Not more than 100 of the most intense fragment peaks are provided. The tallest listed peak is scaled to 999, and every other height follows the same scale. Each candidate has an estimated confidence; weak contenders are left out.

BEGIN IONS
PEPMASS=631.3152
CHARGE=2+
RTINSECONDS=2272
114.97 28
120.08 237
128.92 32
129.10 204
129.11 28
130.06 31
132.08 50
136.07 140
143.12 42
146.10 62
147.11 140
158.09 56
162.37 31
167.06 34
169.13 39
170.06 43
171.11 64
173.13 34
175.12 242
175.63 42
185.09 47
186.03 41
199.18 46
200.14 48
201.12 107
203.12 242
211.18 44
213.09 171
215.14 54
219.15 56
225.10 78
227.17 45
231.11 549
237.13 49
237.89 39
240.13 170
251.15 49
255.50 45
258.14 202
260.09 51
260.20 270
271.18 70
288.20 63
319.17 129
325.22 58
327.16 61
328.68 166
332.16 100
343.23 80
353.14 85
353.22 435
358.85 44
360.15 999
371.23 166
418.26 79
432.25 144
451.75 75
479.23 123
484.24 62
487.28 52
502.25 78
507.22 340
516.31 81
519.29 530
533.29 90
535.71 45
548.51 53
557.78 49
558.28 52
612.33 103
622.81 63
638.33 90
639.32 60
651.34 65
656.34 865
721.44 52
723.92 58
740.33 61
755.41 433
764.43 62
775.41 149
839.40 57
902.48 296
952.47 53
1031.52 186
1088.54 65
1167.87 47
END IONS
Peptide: (+26.02)-FGEFVHSLSGR (0.90)
Modified residues: an acetaldehyde adduct on the N-terminus
Theoretical neutral mass: 1260.6251 Da
Backbone bonds with an ion: 9 of 10
From protein: Leucine dehydrogenase (Fjoh_2201, A5FHT8)
Location: 138-148
Protein's organism: Flavobacterium johnsoniae
Neutral mass: 1260.616 Da
Residues whose order the peaks leave open: S9-G10
Annotated peaks:
175.12 y_1 +R
319.17 y_3 +SG
432.25 y_4 +L
519.29 y_5 +S
656.34 y_6 +H
328.68 y_6++
755.41 y_7 +V
902.48 y_8 +F
451.75 y_8++
1031.52 y_9 +E
1088.54 y_10 +G
231.11 b_2 +(+26.02)-FG
360.15 b_3 +E
507.22 b_4 +F
158.09 y_1-NH3
638.33 y_6-H2O
639.32 y_6-NH3
146.10 a_1
203.12 a_2
332.16 a_3
479.23 a_4
173.13 internal SL-CO
201.12 internal SL
225.10 internal HS
237.13 internal VH
240.13 internal LSG-H2O
258.14 internal LSG
120.08 immonium F

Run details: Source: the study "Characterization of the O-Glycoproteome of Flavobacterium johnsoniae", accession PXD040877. This sample is of Flavobacterium johnsoniae UW101 origin. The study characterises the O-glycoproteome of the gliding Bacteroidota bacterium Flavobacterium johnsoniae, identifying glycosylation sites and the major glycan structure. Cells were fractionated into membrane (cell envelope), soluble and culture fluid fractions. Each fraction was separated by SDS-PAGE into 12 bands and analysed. Recorded for this sample: strain: UW101; material: soluble fraction; extract: SDS-PAGE gel bands, trypsin digest. Protease for the digest: trypsin. Which instrument? Orbitrap Fusion Lumos.